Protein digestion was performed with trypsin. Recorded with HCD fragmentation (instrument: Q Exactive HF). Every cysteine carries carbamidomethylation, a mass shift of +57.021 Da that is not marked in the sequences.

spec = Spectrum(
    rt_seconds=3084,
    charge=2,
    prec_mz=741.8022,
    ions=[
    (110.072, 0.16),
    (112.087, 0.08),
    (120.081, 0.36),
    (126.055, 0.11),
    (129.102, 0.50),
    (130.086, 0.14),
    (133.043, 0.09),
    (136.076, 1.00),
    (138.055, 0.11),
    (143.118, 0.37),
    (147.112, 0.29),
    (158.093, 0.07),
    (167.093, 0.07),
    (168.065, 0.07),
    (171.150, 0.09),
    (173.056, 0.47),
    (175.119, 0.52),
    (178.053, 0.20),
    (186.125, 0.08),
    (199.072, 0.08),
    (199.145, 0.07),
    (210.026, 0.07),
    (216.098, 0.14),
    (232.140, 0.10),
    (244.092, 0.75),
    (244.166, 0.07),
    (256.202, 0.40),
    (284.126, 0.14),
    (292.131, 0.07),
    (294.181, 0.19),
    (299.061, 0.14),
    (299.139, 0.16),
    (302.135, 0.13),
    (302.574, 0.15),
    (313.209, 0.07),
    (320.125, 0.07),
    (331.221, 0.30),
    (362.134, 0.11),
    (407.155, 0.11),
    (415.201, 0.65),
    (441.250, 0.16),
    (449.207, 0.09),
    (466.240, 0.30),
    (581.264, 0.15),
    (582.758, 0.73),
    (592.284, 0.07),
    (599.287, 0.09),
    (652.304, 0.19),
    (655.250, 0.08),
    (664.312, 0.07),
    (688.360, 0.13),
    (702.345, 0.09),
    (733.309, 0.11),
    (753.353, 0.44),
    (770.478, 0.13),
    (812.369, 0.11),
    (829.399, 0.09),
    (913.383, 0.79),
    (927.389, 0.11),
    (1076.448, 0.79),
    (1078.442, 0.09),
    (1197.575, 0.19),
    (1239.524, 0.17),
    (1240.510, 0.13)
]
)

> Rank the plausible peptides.
* DGAYYCTADYQR, probability 0.99

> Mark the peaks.
112.087 [immonium R-NH3], 133.043 [immonium C(cam)], 136.076 [immonium Y], 158.093 [y1-NH3], 173.056 [b2], 175.119 [y1], 216.098 [a3], 244.092 [b3], 292.131 [internal YQ], 407.155 [b4], 466.240 [y3], 581.264 [y4], 652.304 [y5], 753.353 [y6], 913.383 [y7], 1076.448 [y8]

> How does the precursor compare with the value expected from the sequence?
Error +1.1 ppm vs. calculated m/z 741.8013.

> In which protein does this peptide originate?
LIM zinc-binding domain-containing protein (GEV33_000860, A0A8J6LQQ4), residues 54 to 65 (other genes whose proteins hold it: 1).

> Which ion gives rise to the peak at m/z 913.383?
Peak m/z 913.383 -> y7: the last 7 residues (CTADYQR), charge 1+.

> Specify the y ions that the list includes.
y1, y3, y4, y5, y6, y7 and y8.